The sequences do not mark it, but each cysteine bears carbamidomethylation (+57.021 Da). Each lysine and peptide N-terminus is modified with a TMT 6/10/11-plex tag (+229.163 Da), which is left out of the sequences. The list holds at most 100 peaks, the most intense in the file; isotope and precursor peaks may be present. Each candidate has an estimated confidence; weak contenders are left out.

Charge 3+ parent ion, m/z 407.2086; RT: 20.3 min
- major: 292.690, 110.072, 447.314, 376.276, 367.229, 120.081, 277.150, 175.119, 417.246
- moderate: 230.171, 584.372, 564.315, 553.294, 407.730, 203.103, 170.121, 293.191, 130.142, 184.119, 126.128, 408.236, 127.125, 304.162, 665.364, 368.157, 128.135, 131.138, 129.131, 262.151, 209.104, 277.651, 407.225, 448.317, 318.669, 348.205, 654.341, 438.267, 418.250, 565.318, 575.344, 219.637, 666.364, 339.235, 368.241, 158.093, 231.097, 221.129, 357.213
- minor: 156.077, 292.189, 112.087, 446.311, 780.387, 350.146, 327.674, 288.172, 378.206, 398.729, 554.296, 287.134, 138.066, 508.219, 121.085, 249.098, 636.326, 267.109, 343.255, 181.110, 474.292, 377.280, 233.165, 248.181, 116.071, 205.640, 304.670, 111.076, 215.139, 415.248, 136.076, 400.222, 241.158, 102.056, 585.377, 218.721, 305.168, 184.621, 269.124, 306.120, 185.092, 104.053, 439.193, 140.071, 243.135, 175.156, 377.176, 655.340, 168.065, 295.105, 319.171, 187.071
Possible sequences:
  LMTHMN[Deamidated]SR (prob. 60%)
  another sequence or form (prob. 40%)
Matched peaks: y1 (175.12); y2 (262.15); y3 (377.18); y4 (508.22); b1 (343.26); b2 (474.29); b3 (575.34); y1-NH3 (158.09); Imm-M (104.05); Imm-H (110.07); Imm-R-NH3 (112.09); tag ion (230.17); reporter ion (126.13); reporter ion (127.13); reporter ion (128.14); reporter ion (129.13); reporter ion (130.14); reporter ion (131.14); Imm-H isotope (111.08)

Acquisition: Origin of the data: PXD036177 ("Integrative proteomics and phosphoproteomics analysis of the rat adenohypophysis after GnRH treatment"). The material is from Rattus norvegicus. Sample conditions: material: adenohypophysis; multiplexed conditions: negative control and GnRH (gonadorelin) treated. The digest was prepared with trypsin. Recorded with HCD fragmentation (instrument: Q Exactive HF).